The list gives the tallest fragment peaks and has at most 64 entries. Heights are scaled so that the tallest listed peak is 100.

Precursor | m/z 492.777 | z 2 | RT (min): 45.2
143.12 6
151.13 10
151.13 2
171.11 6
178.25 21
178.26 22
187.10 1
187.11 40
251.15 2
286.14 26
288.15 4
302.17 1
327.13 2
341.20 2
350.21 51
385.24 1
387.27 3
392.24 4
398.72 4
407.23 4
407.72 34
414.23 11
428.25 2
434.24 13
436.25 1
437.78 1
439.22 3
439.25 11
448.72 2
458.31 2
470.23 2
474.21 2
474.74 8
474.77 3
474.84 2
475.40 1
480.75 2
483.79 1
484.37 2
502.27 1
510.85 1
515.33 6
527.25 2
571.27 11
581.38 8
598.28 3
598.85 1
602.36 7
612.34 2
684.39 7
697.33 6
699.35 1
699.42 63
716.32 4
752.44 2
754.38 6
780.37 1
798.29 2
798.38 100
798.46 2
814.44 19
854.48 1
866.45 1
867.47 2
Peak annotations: 387.27 is y_3+ | 458.31 is y_4+ | 515.33 is y_5+ | 602.36 is y_6+ | 699.42 is y_7+ | 350.21 is y_7++ | 814.44 is y_8+ | 407.72 is y_8++ | 171.11 is b_2+ | 286.14 is b_3+ | 470.23 is b_5+ | 527.25 is b_6+ | 598.28 is b_7+ | 754.38 is b_8+ | 867.47 is b_9+ | 434.24 is b_9++ | 341.20 is y_7-H2O++ | 398.72 is y_8-H2O++ | 143.12 is a_2+
Suggested sequence: GLDPSGARLV
Conf.: almost certain, 99%
Close rivals: nothing close
Calculated mass: 983.5400 Da; Bond coverage: 8 of 9; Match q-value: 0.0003; Source protein: WD repeat-containing protein 70 (WDR70, Q9NW82); Location: 189-198; Stretches of unproven order: G1-L2

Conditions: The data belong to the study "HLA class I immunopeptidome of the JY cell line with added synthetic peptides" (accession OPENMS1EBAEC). Species sampled: Homo sapiens. Sample conditions: strain: JY cell line. No protease digestion was performed before the peptides were measured. The technique used to fragment the peptides was CID.